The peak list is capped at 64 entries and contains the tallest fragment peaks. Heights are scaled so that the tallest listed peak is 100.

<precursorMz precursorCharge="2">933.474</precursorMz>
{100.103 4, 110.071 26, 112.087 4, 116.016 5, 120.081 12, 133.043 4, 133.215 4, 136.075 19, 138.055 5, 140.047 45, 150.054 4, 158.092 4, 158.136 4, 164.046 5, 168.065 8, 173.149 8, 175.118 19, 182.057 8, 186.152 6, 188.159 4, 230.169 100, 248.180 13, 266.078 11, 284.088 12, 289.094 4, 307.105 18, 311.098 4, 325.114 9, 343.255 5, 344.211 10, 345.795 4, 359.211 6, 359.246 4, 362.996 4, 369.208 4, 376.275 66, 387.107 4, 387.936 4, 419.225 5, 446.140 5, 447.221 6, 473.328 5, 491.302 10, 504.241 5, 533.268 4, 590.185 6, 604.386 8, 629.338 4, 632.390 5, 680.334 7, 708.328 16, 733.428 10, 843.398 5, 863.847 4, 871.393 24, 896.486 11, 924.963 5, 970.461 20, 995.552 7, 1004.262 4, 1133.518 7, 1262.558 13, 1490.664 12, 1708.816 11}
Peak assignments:
120.08 imm(F)
136.08 imm(Y)
230.17 cleaved tag
344.21 b1
359.25 y1-NH3
376.28 y1
419.23 a2
447.22 b2
491.30 y2
504.24 b3
604.39 y3
680.33 a5
708.33 b5
733.43 y4
843.40 a6
871.39 b6
896.49 y5
924.96 precursor-NH3²⁺
970.46 b7
995.55 y6
1133.52 b8
1262.56 b9
1490.66 b11
Top candidate: [TMT6plex]-NCGGFYVYELDK[TMT6plex] [high]
Mods: a TMT 6/10/11-plex tag on the N-terminus and a TMT 6/10/11-plex tag on K12
Elemental formula: C80[13C]8H130N16[15N]2O24S
Theoretical neutral mass: 1864.9435 Da
Backbone bonds with an ion: 10 of 11
Order not shown by the fragments: G4-F5

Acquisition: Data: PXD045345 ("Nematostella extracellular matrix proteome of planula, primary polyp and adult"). The sample is from Nematostella vectensis. Sample conditions: material: decellularized mesoglea (extracellular matrix). For digestion, trypsin was used. Acquisition instrument: Q Exactive.